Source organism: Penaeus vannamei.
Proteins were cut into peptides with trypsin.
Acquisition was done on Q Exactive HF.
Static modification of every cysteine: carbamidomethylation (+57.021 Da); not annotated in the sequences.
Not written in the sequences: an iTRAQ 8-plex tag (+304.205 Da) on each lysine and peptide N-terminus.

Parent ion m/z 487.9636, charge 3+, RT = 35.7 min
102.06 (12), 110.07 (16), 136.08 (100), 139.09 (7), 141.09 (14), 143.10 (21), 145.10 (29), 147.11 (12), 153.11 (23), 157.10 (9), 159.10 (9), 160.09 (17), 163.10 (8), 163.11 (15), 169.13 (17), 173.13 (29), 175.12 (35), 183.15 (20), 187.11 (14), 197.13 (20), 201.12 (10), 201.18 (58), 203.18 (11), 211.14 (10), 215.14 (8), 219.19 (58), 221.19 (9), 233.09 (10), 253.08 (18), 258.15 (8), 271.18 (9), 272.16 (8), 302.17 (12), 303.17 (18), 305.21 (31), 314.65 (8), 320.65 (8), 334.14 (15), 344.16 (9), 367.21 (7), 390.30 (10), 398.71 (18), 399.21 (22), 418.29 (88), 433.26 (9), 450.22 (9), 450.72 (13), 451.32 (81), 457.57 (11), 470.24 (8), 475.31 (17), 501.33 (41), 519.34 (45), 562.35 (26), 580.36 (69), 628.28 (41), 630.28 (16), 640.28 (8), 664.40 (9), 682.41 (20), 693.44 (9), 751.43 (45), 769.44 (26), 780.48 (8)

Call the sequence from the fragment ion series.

A precursor at m/z 487.9636 with charge 3+ means a neutral mass of 1460.869 Da.

y series (read from the C-terminus; start 19.018, water plus a proton):
y1 451.32: +432.30 = K(+304.21)
y2 580.36: +129.04 = E
y3 693.44: +113.08 = L/I
y4 780.48: +87.04 = S
Subtract the last y ion from the whole peptide (MH+): 681.40 = an unread stretch

With a proton (1.007) as the starting point, the b ladder from the N-terminus reads:
b1 418.29: +417.28 = L/I with the terminal +304.21
b2 519.34: +101.05 = T
b3 682.41: +163.07 = Y
b4 769.44: +87.03 = S
Beyond the last b ion, up to the whole peptide (MH+, less water): 674.43 = an unread stretch

The sequence assigned to this spectrum is LTYSIEK, and its computed mass is 1460.870 Da. These steps cannot tell L from I.

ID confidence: 99%
Fragment ions: 102.06 -> immonium E; 136.08 -> immonium Y; 173.13 -> SI-CO internal; 201.12 -> SI internal; 305.21 -> whole tag; 390.30 -> a_1; 418.29 -> b_1; 451.32 -> y_1; 501.33 -> b_2-H2O; 519.34 -> b_2; 562.35 -> y_2-H2O; 580.36 -> y_2; 664.40 -> b_3-H2O; 682.41 -> b_3; 693.44 -> y_3; 751.43 -> b_4-H2O; 769.44 -> b_4; 780.48 -> y_4